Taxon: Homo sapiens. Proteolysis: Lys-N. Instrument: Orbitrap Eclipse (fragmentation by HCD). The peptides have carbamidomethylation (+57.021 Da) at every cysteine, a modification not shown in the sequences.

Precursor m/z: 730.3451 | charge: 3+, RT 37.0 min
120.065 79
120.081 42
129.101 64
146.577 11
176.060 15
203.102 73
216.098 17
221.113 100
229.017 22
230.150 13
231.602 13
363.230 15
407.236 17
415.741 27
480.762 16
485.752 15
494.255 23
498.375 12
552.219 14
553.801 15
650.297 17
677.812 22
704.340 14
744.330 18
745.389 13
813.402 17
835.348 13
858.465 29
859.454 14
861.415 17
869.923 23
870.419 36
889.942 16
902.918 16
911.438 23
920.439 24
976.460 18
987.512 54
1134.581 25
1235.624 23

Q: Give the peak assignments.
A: 120.065 is y1 | 221.113 is y2 | 230.150 is b2 | 745.389 is b7 | 858.465 is b8 | 987.512 is b9 | 494.255 is b9(2+) | 1134.581 is b10 | 1235.624 is b11 | 869.923 is b17(2+) | 920.439 is b18(2+) | 203.102 is y2-H2O | 485.752 is b9-NH3(2+) | 861.415 is b17-NH3(2+) | 911.438 is b18-H2O(2+) | 976.460 is b19-NH3(2+) | 216.098 is internal-NT | 120.081 is immonium F | 870.419 is b17(2+) iso1

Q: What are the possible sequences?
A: KTKSENGLEFTSSGSANTETT (near certain, 99%)